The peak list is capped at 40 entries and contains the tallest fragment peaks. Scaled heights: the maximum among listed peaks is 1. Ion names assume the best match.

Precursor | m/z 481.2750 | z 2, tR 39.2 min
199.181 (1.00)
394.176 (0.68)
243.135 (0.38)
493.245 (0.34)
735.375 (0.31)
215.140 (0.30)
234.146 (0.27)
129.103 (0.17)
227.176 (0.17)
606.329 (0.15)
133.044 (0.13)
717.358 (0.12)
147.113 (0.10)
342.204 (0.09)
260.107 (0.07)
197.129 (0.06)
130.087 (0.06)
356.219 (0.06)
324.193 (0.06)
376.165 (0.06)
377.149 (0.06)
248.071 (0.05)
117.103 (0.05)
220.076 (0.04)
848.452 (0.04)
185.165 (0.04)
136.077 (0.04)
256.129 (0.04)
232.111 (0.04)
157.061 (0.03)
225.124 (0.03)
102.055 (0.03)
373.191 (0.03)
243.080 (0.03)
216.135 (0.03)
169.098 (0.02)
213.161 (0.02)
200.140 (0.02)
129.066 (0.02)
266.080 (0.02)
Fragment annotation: Imm-E (102.055); y1-H2O+ (129.103); y1-NH3+ (130.087); Imm-C(cam) (133.044); y1+ (147.113); internal IV-CO (185.165); a2+ (199.181); internal IV (213.161); internal IE-CO (215.140); y2-H2O+ (216.135); internal C[+57.0215]S-CO (220.076); internal IE-H2O (225.124); b2+ (227.176); internal VC[+57.0215]-CO (232.111); y2+ (234.146); internal IE (243.135); internal C[+57.0215]S (248.071); internal VC[+57.0215] (260.107); internal EIV-H2O (324.193); internal EIV (342.204); b3+ (356.219); internal IVC[+57.0215] (373.191); y3-H2O+ (376.165); y3-NH3+ (377.149); y3+ (394.176); y4+ (493.245); y5+ (606.329); y6-H2O+ (717.358); y6+ (735.375); y7+ (848.452)
Likeliest peptide: LIEIVC[+57.0215]SK
Certainty: almost certain, 99%
Could also be: -
Chemical formula: C42H76N10O13S; Precursor mass error: +4.2 ppm; Intensity explained: 94%; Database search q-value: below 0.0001; Neutral mass: 960.535 Da; Order taken from the database: none

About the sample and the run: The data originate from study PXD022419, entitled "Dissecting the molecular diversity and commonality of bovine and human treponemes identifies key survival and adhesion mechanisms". Sample details: material: cell pellet. Digestion of the proteins employed trypsin. The peptides were measured on Q Exactive.